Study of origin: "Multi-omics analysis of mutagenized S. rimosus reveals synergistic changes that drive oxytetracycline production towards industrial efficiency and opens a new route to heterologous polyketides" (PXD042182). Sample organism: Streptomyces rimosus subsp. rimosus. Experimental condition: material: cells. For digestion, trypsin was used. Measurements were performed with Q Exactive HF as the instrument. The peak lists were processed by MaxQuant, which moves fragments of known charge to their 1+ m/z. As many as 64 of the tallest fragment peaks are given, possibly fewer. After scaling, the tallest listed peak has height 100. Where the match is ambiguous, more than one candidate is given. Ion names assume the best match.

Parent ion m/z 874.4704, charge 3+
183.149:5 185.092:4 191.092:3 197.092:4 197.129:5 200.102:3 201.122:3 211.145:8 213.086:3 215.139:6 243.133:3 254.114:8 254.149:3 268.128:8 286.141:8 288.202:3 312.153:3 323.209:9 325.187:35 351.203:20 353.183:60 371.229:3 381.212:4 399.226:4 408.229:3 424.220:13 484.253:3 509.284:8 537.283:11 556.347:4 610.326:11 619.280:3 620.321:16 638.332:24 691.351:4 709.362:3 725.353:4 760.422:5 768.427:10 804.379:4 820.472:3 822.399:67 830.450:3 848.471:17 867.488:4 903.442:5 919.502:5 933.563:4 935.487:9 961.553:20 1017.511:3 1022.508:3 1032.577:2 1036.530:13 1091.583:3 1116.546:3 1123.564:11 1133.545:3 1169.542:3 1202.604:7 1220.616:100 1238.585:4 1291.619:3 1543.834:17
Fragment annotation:
y3: 351.203
y4: 408.229
y6: 610.326
y7: 725.353
y8: 822.399
y9: 935.487
y10: 1036.530
y11: 1123.564
y12: 1220.616
y15: 1543.834
y8-H2O: 804.379
y12-H2O: 1202.604
b2-NH3: 197.092
b3-NH3: 254.114
b4-NH3: 353.183
b5-NH3: 424.220
internal PL-CO: 183.149
internal PS: 185.092
internal PV: 197.129
internal PL: 211.145
internal PD: 213.086
internal TL: 215.139
internal GPV: 254.149
internal PST-H2O: 268.128
internal PST: 286.141
internal GVAP: 325.187
internal IPST: 399.226
internal PVWT: 484.253
internal PGPVW: 537.283
internal PGPVWT: 638.332
Possible sequences: {"VNGVAPGPVWTPLIPSTLPDTTGFGK": "strong, 90%"}
PTMs: none; Mass error: -0.3 ppm; Matched intensity: 73%; Bond coverage: 10 of 25; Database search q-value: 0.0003; Source protein: Oxidoreductase YghA (yghA, A0ABY3ZC41); Protein positions: 227-252; Measured neutral mass: 2620.389 Da; Order not fixed by the main ion series: V1-T11, P12-I14, F24-K26